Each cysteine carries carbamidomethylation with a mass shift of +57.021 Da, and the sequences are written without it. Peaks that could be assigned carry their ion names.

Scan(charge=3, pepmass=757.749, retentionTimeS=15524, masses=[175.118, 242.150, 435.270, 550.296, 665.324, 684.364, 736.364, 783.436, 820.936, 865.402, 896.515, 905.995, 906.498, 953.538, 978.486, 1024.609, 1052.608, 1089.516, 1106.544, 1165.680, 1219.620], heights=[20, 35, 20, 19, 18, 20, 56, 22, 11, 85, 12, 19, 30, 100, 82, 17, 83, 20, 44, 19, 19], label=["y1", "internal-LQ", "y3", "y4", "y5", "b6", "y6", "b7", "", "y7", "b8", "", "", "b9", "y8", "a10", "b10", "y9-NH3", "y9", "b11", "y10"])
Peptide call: LRELGDVLGVLQLEADDFLR
Posterior probability: 99%
Elemental formula: C101H167N27O32 | Calculated mass: 2270.2270 Da | Share of listed intensity explained: 92% | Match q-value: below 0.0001 | Protein match: Cysteine--tRNA ligase (cysS, Q88IU4) | Residues: 383-402 | Protein's organism: Pseudomonas putida | Precursor neutral mass: 2270.225 Da | Order not fixed by the main ion series: L1-D6, F18-L19

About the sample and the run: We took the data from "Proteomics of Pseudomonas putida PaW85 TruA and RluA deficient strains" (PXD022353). Taxonomy: Pseudomonas putida KT2440. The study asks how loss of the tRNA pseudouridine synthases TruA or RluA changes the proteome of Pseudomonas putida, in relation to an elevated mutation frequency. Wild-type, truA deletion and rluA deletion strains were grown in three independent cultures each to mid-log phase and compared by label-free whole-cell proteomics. Experimental condition: strain: PaW85 (KT2440 isogenic); material: whole cells; genotype: wild type; medium: M9 glucose + casamino acids; time: mid-log phase. The proteins had been digested by trypsin. The spectra were recorded on LTQ Orbitrap XL.